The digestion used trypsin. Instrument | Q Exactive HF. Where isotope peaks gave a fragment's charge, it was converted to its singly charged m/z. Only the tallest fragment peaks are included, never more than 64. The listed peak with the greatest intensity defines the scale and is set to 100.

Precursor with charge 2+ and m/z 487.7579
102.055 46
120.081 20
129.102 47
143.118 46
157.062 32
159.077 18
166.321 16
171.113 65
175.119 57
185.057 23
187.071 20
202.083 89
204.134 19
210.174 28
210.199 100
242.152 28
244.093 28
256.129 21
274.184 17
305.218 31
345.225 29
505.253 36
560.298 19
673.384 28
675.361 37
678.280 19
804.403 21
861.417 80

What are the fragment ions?
175.119: y1, 274.184: y2, 345.225: y3, 505.253: y4, 675.361: y6, 804.403: y7, 861.417: y8, 171.113: b2, 143.118: a2, 244.093: int(GEG), 102.055: imm(E)

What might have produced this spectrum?
LGEGLC[Carbamidomethyl]AVR, confident, 99%

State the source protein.
Acetyl-CoA carboxylase (Biotin carboxylase and carboxyl transferase domains) (H16_A2946, Q0K7J9), residues 501 to 509.

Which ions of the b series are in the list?
b2.